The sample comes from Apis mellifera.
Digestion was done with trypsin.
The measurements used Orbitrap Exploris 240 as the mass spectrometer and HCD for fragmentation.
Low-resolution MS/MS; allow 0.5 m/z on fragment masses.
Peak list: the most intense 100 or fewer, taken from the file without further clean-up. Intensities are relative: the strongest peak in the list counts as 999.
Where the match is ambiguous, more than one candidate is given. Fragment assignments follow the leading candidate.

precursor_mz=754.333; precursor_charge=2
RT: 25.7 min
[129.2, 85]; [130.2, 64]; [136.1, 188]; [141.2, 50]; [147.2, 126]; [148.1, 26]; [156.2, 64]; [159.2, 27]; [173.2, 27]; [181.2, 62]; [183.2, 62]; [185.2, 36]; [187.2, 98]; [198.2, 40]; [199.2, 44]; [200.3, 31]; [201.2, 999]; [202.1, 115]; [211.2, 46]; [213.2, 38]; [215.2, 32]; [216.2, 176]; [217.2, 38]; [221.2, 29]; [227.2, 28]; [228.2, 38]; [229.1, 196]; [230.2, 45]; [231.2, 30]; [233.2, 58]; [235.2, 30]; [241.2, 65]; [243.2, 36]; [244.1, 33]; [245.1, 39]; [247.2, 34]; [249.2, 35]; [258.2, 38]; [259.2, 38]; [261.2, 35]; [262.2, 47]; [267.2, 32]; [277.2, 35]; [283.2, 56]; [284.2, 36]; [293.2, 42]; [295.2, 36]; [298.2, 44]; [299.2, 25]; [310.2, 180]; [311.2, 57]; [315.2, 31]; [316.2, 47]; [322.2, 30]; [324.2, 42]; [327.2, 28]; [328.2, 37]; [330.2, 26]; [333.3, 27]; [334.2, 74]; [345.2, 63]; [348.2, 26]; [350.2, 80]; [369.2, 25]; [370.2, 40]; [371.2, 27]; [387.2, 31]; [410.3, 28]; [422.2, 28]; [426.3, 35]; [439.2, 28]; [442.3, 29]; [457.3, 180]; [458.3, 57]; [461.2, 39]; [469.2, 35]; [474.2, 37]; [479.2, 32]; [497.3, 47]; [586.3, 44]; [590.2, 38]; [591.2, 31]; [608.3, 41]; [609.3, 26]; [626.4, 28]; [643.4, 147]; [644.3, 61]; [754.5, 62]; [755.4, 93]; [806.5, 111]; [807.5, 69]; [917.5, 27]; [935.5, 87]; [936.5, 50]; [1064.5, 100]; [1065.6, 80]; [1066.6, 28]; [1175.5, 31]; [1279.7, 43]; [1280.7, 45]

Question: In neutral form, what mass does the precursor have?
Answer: Computed: 1506.651 Da. Method: (m/z − 1.00728) × 2.

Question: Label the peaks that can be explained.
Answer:
a2	201.2
b2	229.1
imm Y	136.1
y3	457.3
y2	310.2
y5	643.4
y1	147.2
y6	806.5
y8	1064.5
y7	935.5
y1-H2O	129.2
y8 isotope	1065.6
y6 isotope	807.5
y5 isotope	644.3
y3 isotope	458.3
y7 isotope	936.5
b3	316.2
b2-H2O	211.2
b3-H2O	298.2
y4	586.3
y2-NH3	293.2
b4-H2O	426.3
y9-NH3	1175.5
y7-H2O	917.5

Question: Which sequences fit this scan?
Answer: DISQEEYGEFYK, probability 99%